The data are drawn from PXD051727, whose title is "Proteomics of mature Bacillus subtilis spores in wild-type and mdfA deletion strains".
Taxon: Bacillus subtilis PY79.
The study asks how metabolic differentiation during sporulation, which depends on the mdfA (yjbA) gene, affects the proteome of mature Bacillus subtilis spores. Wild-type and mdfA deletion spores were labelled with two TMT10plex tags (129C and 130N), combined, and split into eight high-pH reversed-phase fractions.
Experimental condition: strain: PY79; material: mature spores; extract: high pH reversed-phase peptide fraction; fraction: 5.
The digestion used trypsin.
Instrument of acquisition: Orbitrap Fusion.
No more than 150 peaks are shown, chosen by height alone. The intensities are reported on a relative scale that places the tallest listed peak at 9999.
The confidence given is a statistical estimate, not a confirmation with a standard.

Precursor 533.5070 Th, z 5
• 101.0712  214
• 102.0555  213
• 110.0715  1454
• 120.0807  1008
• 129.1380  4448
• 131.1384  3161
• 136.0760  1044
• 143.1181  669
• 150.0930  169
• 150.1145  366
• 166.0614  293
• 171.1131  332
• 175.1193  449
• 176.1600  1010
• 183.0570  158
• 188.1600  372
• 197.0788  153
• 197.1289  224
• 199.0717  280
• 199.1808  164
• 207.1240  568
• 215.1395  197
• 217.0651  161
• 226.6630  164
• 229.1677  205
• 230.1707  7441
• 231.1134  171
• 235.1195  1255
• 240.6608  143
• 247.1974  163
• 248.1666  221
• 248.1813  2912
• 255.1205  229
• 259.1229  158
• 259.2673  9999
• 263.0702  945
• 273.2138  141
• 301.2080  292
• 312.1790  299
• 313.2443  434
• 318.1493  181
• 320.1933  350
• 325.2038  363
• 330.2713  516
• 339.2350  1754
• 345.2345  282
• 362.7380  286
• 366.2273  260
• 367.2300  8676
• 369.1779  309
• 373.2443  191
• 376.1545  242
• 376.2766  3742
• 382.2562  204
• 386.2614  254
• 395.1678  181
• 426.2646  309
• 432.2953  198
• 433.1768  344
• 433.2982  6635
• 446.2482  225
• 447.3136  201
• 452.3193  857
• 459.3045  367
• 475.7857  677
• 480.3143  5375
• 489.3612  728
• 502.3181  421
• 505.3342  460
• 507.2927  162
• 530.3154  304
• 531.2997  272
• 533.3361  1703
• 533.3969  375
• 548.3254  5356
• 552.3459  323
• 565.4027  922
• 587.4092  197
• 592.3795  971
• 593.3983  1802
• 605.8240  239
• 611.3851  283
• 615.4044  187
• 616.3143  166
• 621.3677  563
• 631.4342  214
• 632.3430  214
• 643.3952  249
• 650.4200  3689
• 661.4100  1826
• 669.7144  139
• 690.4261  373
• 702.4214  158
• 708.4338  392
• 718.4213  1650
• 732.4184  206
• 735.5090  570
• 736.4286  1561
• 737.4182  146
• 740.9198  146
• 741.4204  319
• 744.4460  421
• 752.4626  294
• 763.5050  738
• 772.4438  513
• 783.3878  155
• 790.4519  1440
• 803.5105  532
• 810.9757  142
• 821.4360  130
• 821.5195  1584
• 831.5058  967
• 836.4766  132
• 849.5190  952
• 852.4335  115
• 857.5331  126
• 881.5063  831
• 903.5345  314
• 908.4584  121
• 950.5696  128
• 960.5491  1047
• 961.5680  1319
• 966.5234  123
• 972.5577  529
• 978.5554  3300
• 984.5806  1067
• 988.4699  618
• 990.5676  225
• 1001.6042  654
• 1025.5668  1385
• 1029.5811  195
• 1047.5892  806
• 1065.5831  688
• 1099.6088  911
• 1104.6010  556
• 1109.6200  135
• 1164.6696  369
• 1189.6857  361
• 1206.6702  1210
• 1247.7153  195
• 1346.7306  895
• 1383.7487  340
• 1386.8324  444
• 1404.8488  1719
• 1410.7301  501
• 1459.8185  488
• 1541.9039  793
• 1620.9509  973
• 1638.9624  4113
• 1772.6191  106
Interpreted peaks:
y1 +K[+229.1629]	376.2766
y2 +G	433.2982
y3 +N[+0.9840]	548.3254
y4 +L	661.4100
y5 +E	790.4519
y6 +I	903.5345
y7 +S	990.5676
y8 +G	1047.5892
y9 +K[+229.1629]	1404.8488
y10 +H	1541.9039
y11 +P	1638.9624
b1 +[+229.1629]-H	367.2300
b2 +I	480.3143
b2^2	240.6608
b3 +I	593.3983
b4 +G	650.4200
b5 +L	763.5050
b5^2	382.2562
b7 +M[+15.9949]D	1025.5668
y3-H2O	530.3154
y3-NH3	531.2997
y4-H2O	643.3952
y5-H2O	772.4438
y7-H2O	972.5577
y8-H2O	1029.5811
y9-H2O	1386.8324
y11-H2O	1620.9509
y11-H2O^2	810.9757
b7-CH4SO	961.5680
b8-H2O	1104.6010
a1	339.2350
a2	452.3193
a3	565.4027
a5	735.5090
internal IG-CO	143.1181
internal IG	171.1131
internal PH-CO	207.1240
internal PH	235.1195
internal M[+15.9949]D	263.0702
internal GLM[+15.9949]	318.1493
internal LM[+15.9949]D	376.1545
internal GLM[+15.9949]D	433.1768
internal K[+229.1629]GS	502.3181
internal HK[+229.1629]G	552.3459
internal PHK[+229.1629]	592.3795
internal K[+229.1629]GSI	615.4044
internal PHK[+229.1629]GS	736.4286
internal PHK[+229.1629]GSI	849.5190
E immonium	102.0555
H immonium	110.0715
intact tag	230.1707
tag reporter	129.1380
tag reporter	131.1384
Proposed sequence: [+229.1629]-HIIGLM[+15.9949]DPHK[+229.1629]GSIELN[+0.9840]GK[+229.1629], very high, 99%
Modifications: a TMT 6/10/11-plex tag on the N-terminus, oxidation on M6, a TMT 6/10/11-plex tag on K10, deamidation on N16 and a TMT 6/10/11-plex tag on K18; Monoisotopic mass: 2662.5085 Da; Share of listed intensity explained: 61%; Cleavages seen: 16 of 17; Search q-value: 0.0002; Neutral mass: 2662.499 Da